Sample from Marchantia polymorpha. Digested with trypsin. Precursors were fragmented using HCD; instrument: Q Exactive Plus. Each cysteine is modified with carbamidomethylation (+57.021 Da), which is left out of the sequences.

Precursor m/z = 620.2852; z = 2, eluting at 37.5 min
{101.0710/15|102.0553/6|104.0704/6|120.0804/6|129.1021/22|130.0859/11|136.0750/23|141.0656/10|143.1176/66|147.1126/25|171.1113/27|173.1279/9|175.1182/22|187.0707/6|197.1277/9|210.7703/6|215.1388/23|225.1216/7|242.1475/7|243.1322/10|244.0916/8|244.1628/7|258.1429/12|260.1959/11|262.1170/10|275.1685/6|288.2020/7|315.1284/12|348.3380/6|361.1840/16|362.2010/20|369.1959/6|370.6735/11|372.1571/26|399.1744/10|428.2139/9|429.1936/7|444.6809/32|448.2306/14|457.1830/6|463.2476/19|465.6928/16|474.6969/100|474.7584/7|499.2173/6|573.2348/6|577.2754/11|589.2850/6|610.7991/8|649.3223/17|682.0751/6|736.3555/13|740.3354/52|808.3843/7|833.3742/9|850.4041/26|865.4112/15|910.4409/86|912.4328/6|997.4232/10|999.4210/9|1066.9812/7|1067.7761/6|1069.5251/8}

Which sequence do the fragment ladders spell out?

Precursor: m/z 620.2852; charge: 2+; neutral mass: 1238.556 Da.

y series, read from the C-terminus, starting from water plus a proton (19.018):
y1 147.1126: +128.0948 = K
y2 275.1685: +128.0559 = Q
y3 362.2010: +87.0325 = S
y4 463.2476: +101.0466 = T
y5 649.3223: +186.0747 = W
y6 736.3555: +87.0332 = S
y7 850.4041: +114.0486 = N
y8 997.4232: +147.0191 = M(+15.99)
Gap from the last y ion to MH+: 242.14 = a gap that may be E + L/I, or K + N (this step gives no order)

That gives [242.14]M(ox)NSWTSQK; these steps do not settle the rest.

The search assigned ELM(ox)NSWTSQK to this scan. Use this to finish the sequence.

- EL: calculated 242.127, observed 242.14
Whole peptide: calculated 1238.560 Da, measured 1238.556.

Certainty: 99%
Peak labels: y1 +K (147.11); y2 +Q (275.17); y3 +S (362.20); y4 +T (463.25); y5 +W (649.32); y6 +S (736.36); y7 +N (850.40); y8 +M(ox) (997.42); y8++ (499.22); b2 +EL (243.13); y1-H2O (129.10); y1-NH3 (130.09); y2-NH3 (258.14); y7-NH3 (833.37); b2-H2O (225.12); b3-H2O (372.16); b5-H2O (573.23); a1 (102.06); a2 (215.14); Imm-Q (101.07)